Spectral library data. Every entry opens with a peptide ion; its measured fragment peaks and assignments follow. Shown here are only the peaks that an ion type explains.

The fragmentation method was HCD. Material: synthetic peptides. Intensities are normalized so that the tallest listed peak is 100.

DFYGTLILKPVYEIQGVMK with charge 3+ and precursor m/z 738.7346
- 120.08, 18 (imm F)
- 129.10, 24 (y1-H2O)
- 136.08, 33 (imm Y)
- 235.11, 96 (a2)
- 242.19, 8 (internal-LK)
- 263.10, 60 (b2)
- 426.17, 9 (b3)
- 582.31, 21 (y10++)
- 646.36, 32 (y11++)
- 675.39, 10 (y6)
- 679.31, 11 (b6-H2O)
- 697.32, 7 (b6)
- 702.90, 16 (y12++)
- 732.73, 15 (prec-H2O+++)
- 733.06, 24 (prec-NH3+++)
- 759.44, 34 (y13++)
- 804.43, 10 (y7)
- 810.41, 10 (b7)
- 815.98, 34 (y14++)
- 866.51, 23 (y15++)
- 886.01, 12 (y16-H2O++)
- 895.02, 85 (y16++)
- 967.54, 12 (y17-H2O++)
- 968.05, 21 (y17-H2O++ 13C)
- 976.55, 100 (y17++)
- 1163.61, 36 (y10)
Assignment confidence: high, 99%